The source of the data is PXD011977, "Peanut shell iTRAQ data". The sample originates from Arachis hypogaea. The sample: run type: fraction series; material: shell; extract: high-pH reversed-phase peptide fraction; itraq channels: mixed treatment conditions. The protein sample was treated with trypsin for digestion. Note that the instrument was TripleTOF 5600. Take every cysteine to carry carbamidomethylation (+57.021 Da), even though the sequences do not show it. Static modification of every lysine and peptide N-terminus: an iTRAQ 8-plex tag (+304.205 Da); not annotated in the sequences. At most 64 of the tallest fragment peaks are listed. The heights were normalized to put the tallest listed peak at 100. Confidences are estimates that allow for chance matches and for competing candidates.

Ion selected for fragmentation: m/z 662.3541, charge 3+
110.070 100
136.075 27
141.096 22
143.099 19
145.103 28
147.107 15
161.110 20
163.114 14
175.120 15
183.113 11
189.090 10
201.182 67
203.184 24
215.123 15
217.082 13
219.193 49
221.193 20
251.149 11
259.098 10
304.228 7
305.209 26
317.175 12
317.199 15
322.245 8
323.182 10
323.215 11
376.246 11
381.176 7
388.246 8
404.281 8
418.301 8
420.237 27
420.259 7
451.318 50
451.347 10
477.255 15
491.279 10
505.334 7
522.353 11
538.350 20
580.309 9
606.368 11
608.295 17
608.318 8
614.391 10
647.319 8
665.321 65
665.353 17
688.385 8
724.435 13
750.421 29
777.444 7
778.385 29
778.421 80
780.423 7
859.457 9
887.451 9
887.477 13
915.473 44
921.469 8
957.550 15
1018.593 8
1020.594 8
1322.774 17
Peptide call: DGMGLHLVEDYK
Match probability: 0.99
Modifications: only the fixed ones
Elemental formula: C74[13C]14H141N21[15N]2O26S
Calculated mass: 1984.0549 Da
Error: -7.3 ppm
Intensity explained: 39%
Neutral mass: 1984.040 Da
Order not fixed by the main ion series: L7-D10
Identified fragments: {"110.070": "H immonium", "136.075": "Y immonium", "305.209": "tag ion", "420.237": "b1", "451.318": "y1", "477.255": "b2", "580.309": "a3", "608.295": "b3", "614.391": "y2", "647.319": "b4-H2O", "665.321": "b4", "778.421": "b5", "915.473": "b6"}